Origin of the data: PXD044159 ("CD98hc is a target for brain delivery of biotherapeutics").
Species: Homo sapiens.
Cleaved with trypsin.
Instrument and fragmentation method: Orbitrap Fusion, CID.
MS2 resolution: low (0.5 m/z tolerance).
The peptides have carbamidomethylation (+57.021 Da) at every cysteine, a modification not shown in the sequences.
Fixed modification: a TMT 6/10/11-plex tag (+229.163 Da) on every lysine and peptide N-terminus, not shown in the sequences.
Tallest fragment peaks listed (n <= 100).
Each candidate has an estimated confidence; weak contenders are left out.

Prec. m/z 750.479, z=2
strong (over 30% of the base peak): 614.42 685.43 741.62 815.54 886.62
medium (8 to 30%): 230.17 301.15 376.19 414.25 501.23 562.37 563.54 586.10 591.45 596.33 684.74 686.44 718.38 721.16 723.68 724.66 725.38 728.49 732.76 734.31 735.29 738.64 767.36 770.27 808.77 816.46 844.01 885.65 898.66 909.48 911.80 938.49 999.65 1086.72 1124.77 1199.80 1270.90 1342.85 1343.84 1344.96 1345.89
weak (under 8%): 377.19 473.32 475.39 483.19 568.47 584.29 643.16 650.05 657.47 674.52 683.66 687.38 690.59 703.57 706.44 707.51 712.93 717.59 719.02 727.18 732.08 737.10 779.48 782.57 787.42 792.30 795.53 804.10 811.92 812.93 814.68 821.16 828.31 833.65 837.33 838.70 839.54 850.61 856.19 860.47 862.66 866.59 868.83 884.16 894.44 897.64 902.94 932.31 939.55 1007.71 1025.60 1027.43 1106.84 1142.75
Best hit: ALSIAPGVSVK - 99%
Molecular formula: C63[13C]8H124N14[15N]2O18
Intensity explained: 53%
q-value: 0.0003
From protein: WD repeat-containing protein 17 (WDR17, Q8IZU2)
Position in protein: 848-858
Taxon: Homo sapiens
Measured neutral mass: 1498.943 Da
Order not fixed by the main ion series: none
Peaks accounted for: 301.15 = b1; 376.19 = y1; 377.19 = y1 iso1; 414.25 = b2; 473.32 = a3; 475.39 = y2; 501.23 = b3; 562.37 = y3; 563.54 = y3 iso1; 596.33 = b4-H2O; 614.42 = b4; 657.47 = a5; 685.43 = b5; 686.44 = b5 iso1; 718.38 = y5; 741.62 = prec-H2O^2; 782.57 = b6; 815.54 = y6; 816.46 = y6 iso1; 839.54 = b7; 886.62 = y7; 938.49 = b8; 939.55 = b8 iso1; 999.65 = y8; 1025.60 = b9; 1086.72 = y9; 1124.77 = b10; 1199.80 = y10